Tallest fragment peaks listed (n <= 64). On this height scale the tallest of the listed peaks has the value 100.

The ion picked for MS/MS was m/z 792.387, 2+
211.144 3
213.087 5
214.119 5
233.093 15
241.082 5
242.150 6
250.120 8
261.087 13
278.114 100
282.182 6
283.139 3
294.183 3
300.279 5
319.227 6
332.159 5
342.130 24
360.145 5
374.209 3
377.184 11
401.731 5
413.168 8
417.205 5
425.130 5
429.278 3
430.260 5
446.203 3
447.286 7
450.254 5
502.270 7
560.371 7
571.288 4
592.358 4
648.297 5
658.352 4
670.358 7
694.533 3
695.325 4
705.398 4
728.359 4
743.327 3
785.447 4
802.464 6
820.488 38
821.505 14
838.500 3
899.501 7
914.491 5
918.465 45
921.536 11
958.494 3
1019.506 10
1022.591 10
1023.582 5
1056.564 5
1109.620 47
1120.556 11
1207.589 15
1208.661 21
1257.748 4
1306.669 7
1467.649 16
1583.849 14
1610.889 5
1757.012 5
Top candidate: YNVSTTPYLQS[Phospho]VK[Label:2H(4)] [99%]
Modifications: phosphorylation on S11 and a SILAC label on K13; Matched intensity: 63%; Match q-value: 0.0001; Observed mass: 1582.759 Da; Residues the ladder does not order: Y1-N2, P7-Y8, L9-Q10, S11-K13
Labelled peaks: [(214.119, "int NV"), (242.150, "int LQ"), (250.120, "a2"), (261.087, "b2-NH3"), (278.114, "b2"), (319.227, "y3-H3PO4"), (374.209, "int PYL"), (377.184, "b3"), (417.205, "y3"), (446.203, "b4-H2O"), (447.286, "y4-H3PO4"), (502.270, "int PYLQ"), (560.371, "y5-H3PO4"), (648.297, "b6-H2O"), (658.352, "y5"), (820.488, "y7-H3PO4"), (918.465, "y7"), (921.536, "y8-H3PO4"), (1019.506, "y8"), (1022.591, "y9-H3PO4"), (1109.620, "y10-H3PO4"), (1120.556, "y9"), (1207.589, "y10"), (1208.661, "y11-H3PO4"), (1306.669, "y11")]

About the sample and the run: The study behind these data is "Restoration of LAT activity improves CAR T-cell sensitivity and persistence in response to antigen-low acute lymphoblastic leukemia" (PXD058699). Species sampled: Homo sapiens. The protease here was trypsin. Acquisition was done on Q Exactive HF-X. Fragments with a clear isotope pattern were recalculated as singly charged ions.